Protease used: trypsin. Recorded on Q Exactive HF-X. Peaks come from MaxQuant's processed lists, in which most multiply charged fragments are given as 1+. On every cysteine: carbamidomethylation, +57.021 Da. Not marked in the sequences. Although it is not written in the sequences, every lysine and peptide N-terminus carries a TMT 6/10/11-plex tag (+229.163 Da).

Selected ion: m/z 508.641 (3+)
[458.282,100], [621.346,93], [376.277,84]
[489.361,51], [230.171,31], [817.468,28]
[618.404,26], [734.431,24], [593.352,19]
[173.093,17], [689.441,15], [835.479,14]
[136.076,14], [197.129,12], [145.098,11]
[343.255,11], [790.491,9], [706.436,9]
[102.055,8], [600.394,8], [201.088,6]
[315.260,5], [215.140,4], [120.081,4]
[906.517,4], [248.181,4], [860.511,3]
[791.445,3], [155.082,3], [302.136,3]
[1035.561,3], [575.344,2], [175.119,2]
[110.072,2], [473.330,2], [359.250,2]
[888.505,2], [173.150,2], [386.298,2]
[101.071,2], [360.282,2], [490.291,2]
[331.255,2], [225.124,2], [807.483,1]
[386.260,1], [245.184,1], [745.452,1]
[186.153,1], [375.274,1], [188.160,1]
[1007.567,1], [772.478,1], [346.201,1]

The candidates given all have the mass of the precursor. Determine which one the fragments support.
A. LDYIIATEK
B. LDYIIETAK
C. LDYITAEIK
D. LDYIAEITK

LDYITAEIK, choice C. Ion matches (b and y): 6 for A, 6 for B, 13 for C and 6 for D.

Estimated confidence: almost certain, 99%
Assigned peaks: 376.277 y(1); 489.361 y(2); 245.184 y(2)(2+); 618.404 y(3); 689.441 y(4); 790.491 y(5); 343.255 b(1); 458.282 b(2); 621.346 b(3); 734.431 b(4); 835.479 b(5); 906.517 b(6); 1035.561 b(7); 359.250 y(1)-NH3; 600.394 y(3)-H2O; 772.478 y(5)-H2O; 817.468 b(5)-H2O; 888.505 b(6)-H2O; 315.260 a(1); 593.352 a(3); 706.436 a(4); 807.483 a(5); 1007.567 a(7); 145.098 int(TA-CO); 155.082 int(TA-H2O); 173.093 int(TA); 197.129 int(IT-H2O); 201.088 int(AE); 215.140 int(IT); 302.136 int(TAE); 102.055 imm(E); 136.076 imm(Y); 230.171 whole tag